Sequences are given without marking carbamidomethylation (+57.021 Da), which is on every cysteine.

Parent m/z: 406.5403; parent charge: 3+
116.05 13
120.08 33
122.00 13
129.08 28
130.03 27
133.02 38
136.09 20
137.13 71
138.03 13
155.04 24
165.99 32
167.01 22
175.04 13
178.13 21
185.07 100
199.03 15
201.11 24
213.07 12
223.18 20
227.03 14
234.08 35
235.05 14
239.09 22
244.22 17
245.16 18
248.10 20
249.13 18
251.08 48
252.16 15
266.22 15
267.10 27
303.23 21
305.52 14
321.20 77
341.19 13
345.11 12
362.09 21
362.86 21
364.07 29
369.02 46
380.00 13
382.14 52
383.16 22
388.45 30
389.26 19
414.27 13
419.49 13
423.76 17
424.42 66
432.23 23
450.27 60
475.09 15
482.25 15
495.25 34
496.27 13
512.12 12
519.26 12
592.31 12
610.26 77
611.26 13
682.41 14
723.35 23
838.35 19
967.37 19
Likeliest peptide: LHEDLCEK(+8)R(+10)
Probability correct: 0.99
PTMs: a heavy SILAC label on K8 and a heavy SILAC label on R9; Formula: C37[13C]12H82N10[15N]6O17S; Calculated mass: 1216.5989 Da; Error: +0.1 ppm; Explained intensity: 40%; Protein match: Leucine-rich repeat-containing protein 47 (LRRC47, Q8N1G4); Measured neutral mass: 1216.599 Da; Stretches of unproven order: none
Peaks accounted for: 185.07 = y1, 223.18 = a2, 239.09 = b4-H2O 2+, 248.10 = b4 2+, 251.08 = b2, 303.23 = y2-H2O, 321.20 = y2, 362.09 = y5 2+ or b3-H2O, 369.02 = y8 3+, 432.23 = y3-H2O, 450.27 = y3, 495.25 = b4, 496.27 = b4 13C, 592.31 = y4-H2O, 610.26 = y4, 611.26 = y4 13C, 723.35 = y5, 838.35 = y6, 967.37 = y7

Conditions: Organism of origin: Homo sapiens. The experiment used Orbitrap Fusion as its mass spectrometer. Fragment m/z values are accurate only to about 0.5.